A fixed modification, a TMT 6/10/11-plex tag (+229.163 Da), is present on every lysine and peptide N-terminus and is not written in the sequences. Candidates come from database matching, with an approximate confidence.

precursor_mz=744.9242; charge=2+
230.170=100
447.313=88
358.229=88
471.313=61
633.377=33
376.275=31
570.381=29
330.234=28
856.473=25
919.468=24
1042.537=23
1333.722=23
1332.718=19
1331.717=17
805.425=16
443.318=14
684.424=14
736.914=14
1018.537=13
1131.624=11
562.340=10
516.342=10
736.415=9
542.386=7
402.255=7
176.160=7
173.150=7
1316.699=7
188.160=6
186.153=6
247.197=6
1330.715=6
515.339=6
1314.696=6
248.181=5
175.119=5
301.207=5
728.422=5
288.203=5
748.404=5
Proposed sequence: QLVNGDADAK
ID confidence: 0.99
Close rivals: none found
PTMs: only the fixed ones
Theoretical neutral mass: 1487.8350 Da
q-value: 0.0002
Source protein: Neurotactin (Nrt, P23654)
Position in protein: 193-202
Precursor neutral mass: 1487.834 Da
Order not fixed by the main ion series: none
Identified fragments: y_1 +K (376.275) | y_2 +A (447.313) | y_3 +D (562.340) | y_4 +A (633.377) | y_5 +D (748.404) | y_6 +G (805.425) | y_7 +N (919.468) | y_8 +V (1018.537) | y_9 +L (1131.624) | b_1 +Q (358.229) | b_2 +L (471.313) | b_3 +V (570.381) | b_4 +N (684.424) | b_6 +GD (856.473) | b_8 +AD (1042.537) | a_1 (330.234) | a_2 (443.318) | a_3 (542.386) | parent-NH3^2 (736.415) | tag ion (230.170) | parent-NH3^2+i (736.914)

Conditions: The sample was taken from Drosophila melanogaster. The protease here was trypsin. Which instrument and fragmentation? Orbitrap Fusion and HCD.